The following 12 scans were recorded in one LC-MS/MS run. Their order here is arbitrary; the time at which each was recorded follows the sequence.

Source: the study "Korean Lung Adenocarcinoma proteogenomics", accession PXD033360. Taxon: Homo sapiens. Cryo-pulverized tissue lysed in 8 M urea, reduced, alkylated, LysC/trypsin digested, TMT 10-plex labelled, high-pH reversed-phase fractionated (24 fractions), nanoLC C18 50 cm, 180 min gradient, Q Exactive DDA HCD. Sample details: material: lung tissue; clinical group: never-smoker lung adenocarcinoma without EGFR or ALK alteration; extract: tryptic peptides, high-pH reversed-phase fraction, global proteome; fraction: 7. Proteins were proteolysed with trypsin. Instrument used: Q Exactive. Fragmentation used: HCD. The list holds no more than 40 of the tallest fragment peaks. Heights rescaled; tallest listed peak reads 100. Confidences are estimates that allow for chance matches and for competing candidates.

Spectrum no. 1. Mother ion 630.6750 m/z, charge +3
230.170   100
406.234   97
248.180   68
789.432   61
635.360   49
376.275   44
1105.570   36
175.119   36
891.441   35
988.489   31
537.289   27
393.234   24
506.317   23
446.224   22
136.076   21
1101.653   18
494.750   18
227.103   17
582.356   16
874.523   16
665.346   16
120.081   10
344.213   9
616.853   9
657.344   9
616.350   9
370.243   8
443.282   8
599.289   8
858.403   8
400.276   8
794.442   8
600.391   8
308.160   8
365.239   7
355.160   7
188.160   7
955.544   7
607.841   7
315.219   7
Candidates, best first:
1. (+229.16)-YLEPGIPPEQPHQR | 99%
Peaks accounted for: 136.076: imm Y, 175.119: y1+, 230.170: tag ion, 355.160: int(PEQ), 365.239: a1+, 393.234: b1+, 446.224: y7++, 494.750: y8++, 506.317: b2+, 537.289: y4+, 635.360: b3+, 665.346: y5+, 789.432: b5+, 891.441: y7+, 988.489: y8+
RT: 116.2 min

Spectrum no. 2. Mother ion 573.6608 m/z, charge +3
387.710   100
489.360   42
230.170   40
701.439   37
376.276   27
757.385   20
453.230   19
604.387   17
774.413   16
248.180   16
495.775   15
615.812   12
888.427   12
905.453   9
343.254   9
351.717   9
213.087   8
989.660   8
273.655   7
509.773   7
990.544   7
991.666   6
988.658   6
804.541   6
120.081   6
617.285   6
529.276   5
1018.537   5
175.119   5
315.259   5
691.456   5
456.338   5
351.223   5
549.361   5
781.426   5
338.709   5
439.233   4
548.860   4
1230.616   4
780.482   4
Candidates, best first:
1. (+229.16)-C(+57.02)RLDMIPDLK(+229.16) | 99%
Peaks accounted for: 213.087: int(PD), 230.170: tag ion, 273.655: b2++, 351.223: y4++, 376.276: y1+, 387.710: b4++, 453.230: b5++, 489.360: y2+, 509.773: b6++, 529.276: b2-NH3+, 604.387: y3+, 615.812: b8++, 701.439: y4+, 757.385: b4-NH3+, 774.413: b4+, 888.427: b5-NH3+, 905.453: b5+, 990.544: a6+, 1018.537: b6+, 1230.616: b8+
RT: 145.2 min

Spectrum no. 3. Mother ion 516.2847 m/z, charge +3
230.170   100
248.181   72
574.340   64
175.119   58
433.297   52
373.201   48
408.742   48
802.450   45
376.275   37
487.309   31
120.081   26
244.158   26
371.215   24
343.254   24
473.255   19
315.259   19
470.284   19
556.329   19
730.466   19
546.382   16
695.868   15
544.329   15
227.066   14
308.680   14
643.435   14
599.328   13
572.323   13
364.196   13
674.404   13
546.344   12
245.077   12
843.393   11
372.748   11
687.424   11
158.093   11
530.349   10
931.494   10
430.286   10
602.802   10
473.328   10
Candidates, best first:
1. (+229.16)-LSGSLDEEVGRR | 99%
Peaks accounted for: 158.093: y1-NH3+, 175.119: y1+, 227.066: int(DE-H2O), 230.170: tag ion, 244.158: y4++, 245.077: int(DE), 308.680: y5++, 315.259: a1+, 343.254: b1+, 364.196: y6-H2O++, 371.215: y3-NH3+, 373.201: y6++, 430.286: b2+, 470.284: y4-NH3+, 487.309: b3+, 546.344: a4+, 556.329: b4-H2O+, 574.340: b4+, 599.328: y5-NH3+, 602.802: y11++, 687.424: b5+, 802.450: b6+, 843.393: y7-NH3+, 931.494: b7+
RT: 110.5 min

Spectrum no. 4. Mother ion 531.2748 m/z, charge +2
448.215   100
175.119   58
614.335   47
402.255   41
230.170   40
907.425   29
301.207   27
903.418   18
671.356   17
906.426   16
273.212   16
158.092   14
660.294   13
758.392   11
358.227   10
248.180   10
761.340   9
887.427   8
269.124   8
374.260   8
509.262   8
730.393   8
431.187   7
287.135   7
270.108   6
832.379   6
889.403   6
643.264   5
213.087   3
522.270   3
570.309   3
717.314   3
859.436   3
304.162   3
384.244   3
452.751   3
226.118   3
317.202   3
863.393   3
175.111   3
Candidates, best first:
1. (+229.16)-ATPDGSER | 98%
Peaks accounted for: 158.092: y1-NH3+, 175.119: y1+, 213.087: int(PD), 230.170: tag ion, 270.108: int(PDG), 273.212: a1+, 287.135: y2-NH3+, 301.207: b1+, 304.162: y2+, 374.260: a2+, 384.244: b2-H2O+, 402.255: b2+, 431.187: y4-NH3+, 448.215: y4+, 522.270: precursor-H2O++, 614.335: b4+, 643.264: y6-NH3+, 660.294: y6+, 671.356: b5+, 730.393: a6+, 758.392: b6+, 761.340: y7+, 859.436: a7+, 887.427: b7+
RT: 68.0 min

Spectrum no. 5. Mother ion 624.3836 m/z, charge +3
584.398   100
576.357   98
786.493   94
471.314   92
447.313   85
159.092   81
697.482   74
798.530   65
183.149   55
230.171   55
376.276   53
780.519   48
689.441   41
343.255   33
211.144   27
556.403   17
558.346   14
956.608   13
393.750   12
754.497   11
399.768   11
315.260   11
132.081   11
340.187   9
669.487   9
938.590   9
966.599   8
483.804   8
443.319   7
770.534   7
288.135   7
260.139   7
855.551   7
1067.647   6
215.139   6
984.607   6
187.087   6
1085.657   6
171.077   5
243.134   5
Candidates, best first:
1. (+229.16)-LQLLTWTPLEAK(+229.16) | 99%
Peaks accounted for: 159.092: imm W, 183.149: int(PL-CO), 211.144: int(PL), 215.139: int(LT), 230.171: tag ion, 243.134: int(LE), 260.139: int(TW-CO), 288.135: int(TW), 315.260: a1+, 340.187: int(PLE), 343.255: b1+, 376.276: y1+, 393.750: y5++, 443.319: a2+, 447.313: y2+, 471.314: b2+, 556.403: a3+, 558.346: y3-H2O+, 576.357: y3+, 584.398: b3+, 669.487: a4+, 689.441: y4+, 697.482: b4+, 770.534: a5+, 780.519: b5-H2O+, 786.493: y5+, 798.530: b5+, 956.608: a6+, 966.599: b6-H2O+, 984.607: b6+, 1067.647: b7-H2O+, 1085.657: b7+
RT: 175.8 min

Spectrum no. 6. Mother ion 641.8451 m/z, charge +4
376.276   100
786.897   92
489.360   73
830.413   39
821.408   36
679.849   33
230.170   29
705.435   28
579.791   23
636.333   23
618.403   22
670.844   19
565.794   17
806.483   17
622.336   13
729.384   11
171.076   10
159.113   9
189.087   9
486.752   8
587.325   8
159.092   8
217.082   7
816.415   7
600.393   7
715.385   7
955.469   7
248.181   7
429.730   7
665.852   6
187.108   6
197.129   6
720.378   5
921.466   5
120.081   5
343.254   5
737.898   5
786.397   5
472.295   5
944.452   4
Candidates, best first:
1. (+229.16)-LEDRDNWISVDSVTSEIK(+229.16) | 99%
Peaks accounted for: 159.092: imm W, 159.113: int(SV-CO), 171.076: int(TS-H2O), 187.108: int(SV), 189.087: int(TS), 217.082: int(SE), 230.170: tag ion, 343.254: b1+, 376.276: y1+, 429.730: b5++, 472.295: b2+, 486.752: b6++, 489.360: y2+, 579.791: b7++, 587.325: b3+, 600.393: y3-H2O+, 618.403: y3+, 636.333: b8++, 670.844: b9-H2O++, 679.849: b9++, 705.435: y4+, 720.378: b10-H2O++, 729.384: b10++, 786.897: b11++, 806.483: y5+, 821.408: b12-H2O++, 830.413: b12++, 921.466: b14-H2O++, 955.469: b6-NH3+
RT: 159.0 min

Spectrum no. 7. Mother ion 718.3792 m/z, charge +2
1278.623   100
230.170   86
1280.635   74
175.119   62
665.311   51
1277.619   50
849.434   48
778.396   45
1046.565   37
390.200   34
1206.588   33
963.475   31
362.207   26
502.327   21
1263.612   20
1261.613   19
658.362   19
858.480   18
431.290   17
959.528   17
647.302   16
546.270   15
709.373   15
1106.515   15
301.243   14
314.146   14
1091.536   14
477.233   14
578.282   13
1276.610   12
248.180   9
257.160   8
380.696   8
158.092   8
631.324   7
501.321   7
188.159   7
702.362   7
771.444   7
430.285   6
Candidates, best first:
1. (+229.16)-C(+57.02)STSIANQAVR | 99%
Peaks accounted for: 158.092: y1-NH3+, 175.119: y1+, 230.170: tag ion, 257.160: y2-NH3+, 314.146: int(ANQ), 362.207: a1+, 390.200: b1+, 477.233: b2+, 578.282: b3+, 647.302: b4-H2O+, 658.362: y6+, 665.311: b4+, 709.373: precursor-H2O++, 771.444: y7+, 778.396: b5+, 849.434: b6+, 858.480: y8+, 959.528: y9+, 963.475: b7+, 1046.565: y10+, 1091.536: b8+
RT: 94.5 min

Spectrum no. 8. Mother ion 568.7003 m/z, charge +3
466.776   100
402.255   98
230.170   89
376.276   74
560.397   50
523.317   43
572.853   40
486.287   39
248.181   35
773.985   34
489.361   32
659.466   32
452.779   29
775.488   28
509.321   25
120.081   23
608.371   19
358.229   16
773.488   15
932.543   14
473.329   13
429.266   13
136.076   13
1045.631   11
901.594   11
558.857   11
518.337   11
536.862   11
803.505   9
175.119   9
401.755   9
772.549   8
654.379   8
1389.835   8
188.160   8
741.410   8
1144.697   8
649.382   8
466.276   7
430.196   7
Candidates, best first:
1. (+229.16)-K(+229.16)TDEIVALK(+229.16) | 99%
Peaks accounted for: 230.170: tag ion, 376.276: y1+, 402.255: b3++, 466.776: b4++, 489.361: y2+, 523.317: b5++, 560.397: y3+, 572.853: b6++, 608.371: b7++, 659.466: y4+, 772.549: y5+, 803.505: b3+, 901.594: y6+, 932.543: b4+, 1045.631: b5+, 1144.697: b6+
RT: 127.7 min

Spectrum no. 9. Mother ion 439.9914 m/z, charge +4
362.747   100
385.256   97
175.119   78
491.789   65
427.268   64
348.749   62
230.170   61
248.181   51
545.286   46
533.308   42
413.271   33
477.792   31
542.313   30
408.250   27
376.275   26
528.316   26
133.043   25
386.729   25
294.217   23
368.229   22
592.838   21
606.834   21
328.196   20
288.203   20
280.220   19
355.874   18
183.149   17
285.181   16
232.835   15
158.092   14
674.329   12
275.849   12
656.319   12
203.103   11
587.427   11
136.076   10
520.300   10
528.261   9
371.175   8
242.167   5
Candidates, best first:
1. (+229.16)-K(+229.16)HEETEC(+57.02)PLR | 99%
Peaks accounted for: 133.043: imm C(cam), 158.092: y1-NH3+, 175.119: y1+, 230.170: tag ion, 242.167: b2+++, 285.181: b3+++, 288.203: y2+, 294.217: b1++, 328.196: b4+++, 362.747: b2++, 368.229: y3-NH3+, 371.175: int(C(+57.02)PL), 385.256: y3+, 427.268: b3++, 491.789: b4++, 528.261: y4-NH3+, 533.308: b5-H2O++, 542.313: b5++, 545.286: y4+, 587.427: b1+, 606.834: b6++, 656.319: y5-H2O+, 674.329: y5+
RT: 76.6 min

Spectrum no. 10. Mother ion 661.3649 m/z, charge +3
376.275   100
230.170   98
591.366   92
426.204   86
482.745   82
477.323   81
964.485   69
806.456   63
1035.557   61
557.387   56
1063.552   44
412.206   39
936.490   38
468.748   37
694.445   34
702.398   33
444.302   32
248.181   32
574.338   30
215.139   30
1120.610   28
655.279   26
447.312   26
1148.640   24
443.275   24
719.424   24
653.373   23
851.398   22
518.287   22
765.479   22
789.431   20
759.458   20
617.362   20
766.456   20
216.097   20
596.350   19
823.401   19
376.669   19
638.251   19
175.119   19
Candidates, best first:
1. (+42.01)-MMGHRPVLVLSQNTK(+229.16) | 99%
Peaks accounted for: 216.097: int(SQ), 230.170: tag ion, 376.275: y1+, 376.669: b6++, 426.204: b7++, 477.323: y2+, 482.745: b8++, 574.338: y3-NH3+, 591.366: y3+, 638.251: b5-NH3+, 655.279: b5+, 702.398: y4-NH3+, 719.424: y4+, 789.431: y5-NH3+, 806.456: y5+, 823.401: a7+, 851.398: b7+, 936.490: a8+, 964.485: b8+, 1035.557: a9+, 1063.552: b9+
RT: 131.1 min

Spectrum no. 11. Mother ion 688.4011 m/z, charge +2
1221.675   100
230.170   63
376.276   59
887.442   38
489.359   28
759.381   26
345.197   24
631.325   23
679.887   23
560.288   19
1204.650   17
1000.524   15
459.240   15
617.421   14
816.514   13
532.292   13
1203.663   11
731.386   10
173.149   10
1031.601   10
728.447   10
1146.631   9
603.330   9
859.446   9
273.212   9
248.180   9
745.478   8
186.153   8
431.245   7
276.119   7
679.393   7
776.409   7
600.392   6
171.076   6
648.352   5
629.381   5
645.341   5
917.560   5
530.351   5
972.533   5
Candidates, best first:
1. (+229.16)-DNTAQQIK(+229.16) | 99%
Peaks accounted for: 230.170: tag ion, 345.197: b1+, 376.276: y1+, 431.245: a2+, 459.240: b2+, 489.359: y2+, 532.292: a3+, 560.288: b3+, 600.392: y3-NH3+, 603.330: a4+, 617.421: y3+, 631.325: b4+, 679.393: precursor-H2O++, 679.887: precursor-NH3++, 728.447: y4-NH3+, 731.386: a5+, 745.478: y4+, 759.381: b5+, 816.514: y5+, 859.446: a6+, 887.442: b6+, 917.560: y6+, 972.533: a7+, 1000.524: b7+, 1031.601: y7+
RT: 93.8 min

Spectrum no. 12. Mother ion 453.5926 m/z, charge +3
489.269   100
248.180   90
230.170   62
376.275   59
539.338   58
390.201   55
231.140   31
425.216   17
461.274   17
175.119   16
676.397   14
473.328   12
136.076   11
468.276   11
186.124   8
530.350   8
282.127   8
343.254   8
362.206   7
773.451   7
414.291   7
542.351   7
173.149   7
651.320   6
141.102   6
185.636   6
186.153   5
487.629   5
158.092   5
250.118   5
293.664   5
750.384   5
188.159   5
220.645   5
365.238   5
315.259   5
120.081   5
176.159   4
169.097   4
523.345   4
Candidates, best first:
1. (+229.16)-C(+57.02)VPPHYK(+229.16) | 99%
Peaks accounted for: 136.076: imm Y, 230.170: tag ion, 362.206: a1+, 376.275: y1+, 390.201: b1+, 461.274: a2+, 489.269: b2+, 539.338: y2+, 676.397: y3+, 773.451: y4+
RT: 92.4 min